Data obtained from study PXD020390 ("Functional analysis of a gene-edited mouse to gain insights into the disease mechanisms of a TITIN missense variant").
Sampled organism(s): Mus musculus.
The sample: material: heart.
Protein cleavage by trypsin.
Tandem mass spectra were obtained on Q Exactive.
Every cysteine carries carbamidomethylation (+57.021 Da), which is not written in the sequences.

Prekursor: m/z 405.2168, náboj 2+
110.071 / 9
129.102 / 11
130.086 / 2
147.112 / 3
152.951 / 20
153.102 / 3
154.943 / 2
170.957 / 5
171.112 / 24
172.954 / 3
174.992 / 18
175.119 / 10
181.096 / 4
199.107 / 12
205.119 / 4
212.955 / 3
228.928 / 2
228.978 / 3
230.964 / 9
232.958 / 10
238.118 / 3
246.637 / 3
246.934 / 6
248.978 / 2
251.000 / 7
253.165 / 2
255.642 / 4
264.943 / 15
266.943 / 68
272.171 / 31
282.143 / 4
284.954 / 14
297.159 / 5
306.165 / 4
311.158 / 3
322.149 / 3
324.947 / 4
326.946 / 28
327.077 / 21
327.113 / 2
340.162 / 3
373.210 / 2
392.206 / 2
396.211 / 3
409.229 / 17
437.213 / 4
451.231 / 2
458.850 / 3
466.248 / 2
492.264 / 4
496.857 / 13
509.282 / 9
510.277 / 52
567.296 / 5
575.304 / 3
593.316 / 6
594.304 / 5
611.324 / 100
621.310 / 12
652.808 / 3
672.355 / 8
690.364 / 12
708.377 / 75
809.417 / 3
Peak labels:
- 175.119: y1+
- 272.171: y2+
- 409.229: y3+
- 510.277: y4+
- 255.642: y4++
- 611.324: y5+
- 306.165: y5++
- 708.377: y6+
- 199.107: b2+
- 392.206: y3-NH3+
- 492.264: y4-H2O+
- 246.637: y4-H2O++
- 593.316: y5-H2O+
- 297.159: y5-H2O++
- 690.364: y6-H2O+
- 181.096: b2-H2O+
- 282.143: b3-H2O+
- 171.112: a2+
- 396.211: precursor-H2O++
- 322.149: TTH-H2O internal
- 340.162: TTH internal
- 437.213: PTTH internal
- 110.071: immonium H
Candidate: TPTTHPR (prob. 99%)
PTMs: none | Bonds covered: 6 of 6 | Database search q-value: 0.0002